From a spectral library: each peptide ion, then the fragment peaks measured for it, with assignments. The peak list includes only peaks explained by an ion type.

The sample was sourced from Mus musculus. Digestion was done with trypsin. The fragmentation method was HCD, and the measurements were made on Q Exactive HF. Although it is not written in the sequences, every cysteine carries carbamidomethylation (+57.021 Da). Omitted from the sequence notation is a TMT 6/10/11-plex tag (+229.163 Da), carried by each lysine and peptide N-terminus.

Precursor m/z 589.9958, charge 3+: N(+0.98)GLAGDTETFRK
120.081, int 11 "imm(F)" | 230.170, int 100 "intact tag" | 244.093, int 3 "internal AGD" | 345.197, int 48 "b1" | 376.276, int 29 "y1" | 402.218, int 2 "b2" | 487.307, int 3 "a3" | 505.795, int 2 "y6^2" |
515.302, int 4 "b3" | 515.351, int 9 "y2-NH3" | 586.338, int 3 "b4" | 643.361, int 3 "b5" | 662.419, int 2 "y3-NH3" | 758.390, int 14 "b6" | 763.466, int 7 "y4-NH3" | 1010.580, int 3 "y6" |
1253.667, int 3 "y9"
Probability: 99%

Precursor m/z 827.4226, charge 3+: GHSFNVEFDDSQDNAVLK
120.081, int 37 "imm(F)" | 216.098, int 5 "internal SQ" | 230.077, int 7 "internal DN" | 230.171, int 88 "intact tag" | 235.108, int 5 "internal SF" | 256.145, int 5 "b3^2" | 287.192, int 6 "b1" | 358.136, int 5 "internal QDN" |
376.275, int 71 "y1" | 386.701, int 32 "b5^2" | 424.251, int 32 "b2" | 436.236, int 7 "b6^2" | 489.360, int 100 "y2" | 493.273, int 5 "b3-H2O" | 500.756, int 7 "b7^2" | 511.283, int 26 "b3" |
588.428, int 49 "y3" | 630.356, int 19 "a4" | 658.352, int 19 "b4" | 659.466, int 10 "y4" | 680.312, int 5 "b10-H2O^2" | 772.395, int 51 "b5" | 773.508, int 8 "y5" | 843.468, int 21 "a6" |
871.463, int 24 "b6" | 888.534, int 7 "y6" | 1000.506, int 22 "b7" | 1262.601, int 6 "b9"
Probability: 99%

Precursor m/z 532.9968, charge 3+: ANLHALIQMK
185.129, int 2 "internal AL" | 230.170, int 37 "intact tag" | 242.150, int 2 "internal IQ" | 273.212, int 2 "a1" | 301.207, int 6 "b1" | 333.200, int 46 "b4^2" | 368.719, int 17 "b5^2" | 376.275, int 26 "y1" |
387.255, int 4 "a2" | 415.250, int 43 "b2" | 500.339, int 32 "a3" | 507.316, int 26 "y2" | 528.334, int 100 "b3" | 617.365, int 2 "y3-H2O" | 618.349, int 9 "y3-NH3" | 635.374, int 18 "y3" |
637.398, int 6 "a4" | 665.393, int 8 "b4" | 708.432, int 2 "a5" | 736.432, int 6 "b5" | 748.458, int 9 "y4"
Probability: 99%